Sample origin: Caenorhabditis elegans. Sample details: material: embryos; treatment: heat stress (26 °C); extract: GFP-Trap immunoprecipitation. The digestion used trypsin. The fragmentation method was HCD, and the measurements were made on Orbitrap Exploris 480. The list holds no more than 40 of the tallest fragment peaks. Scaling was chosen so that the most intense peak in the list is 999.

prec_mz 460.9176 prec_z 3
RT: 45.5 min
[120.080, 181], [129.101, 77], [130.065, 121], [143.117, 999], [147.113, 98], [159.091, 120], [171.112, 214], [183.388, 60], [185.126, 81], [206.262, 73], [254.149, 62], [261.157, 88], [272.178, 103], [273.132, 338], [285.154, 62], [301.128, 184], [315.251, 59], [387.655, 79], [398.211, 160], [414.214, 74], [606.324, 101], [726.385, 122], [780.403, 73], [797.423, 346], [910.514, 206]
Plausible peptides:
1. GLNWLASLQHNK | secure, 99%
Modified residues: none
Theoretical neutral mass: 1379.7310 Da
Intensity explained: 79%
Bonds covered: 8 of 11
Organism: Caenorhabditis elegans
Precursor neutral mass: 1379.731 Da
Order not shown by the fragments: G1-L2, S7-Q9
What each peak is:
[120.080, 181] ?, [129.101, 77] y1-H2O+, [130.065, 121] ?, [143.117, 999] a2+, [147.113, 98] y1+, [159.091, 120] Imm-W, [171.112, 214] b2+, [183.388, 60] ?, [185.126, 81] int LA, [206.262, 73] ?, [254.149, 62] ?, [261.157, 88] y2+, [272.178, 103] ?, [273.132, 338] int NW-CO, [285.154, 62] b3+, [301.128, 184] int NW, [315.251, 59] ?, [387.655, 79] ?, [398.211, 160] y3+, [414.214, 74] int LNW, [606.324, 101] ?, [726.385, 122] y6+, [780.403, 73] y7-NH3+, [797.423, 346] y7+, [910.514, 206] y8+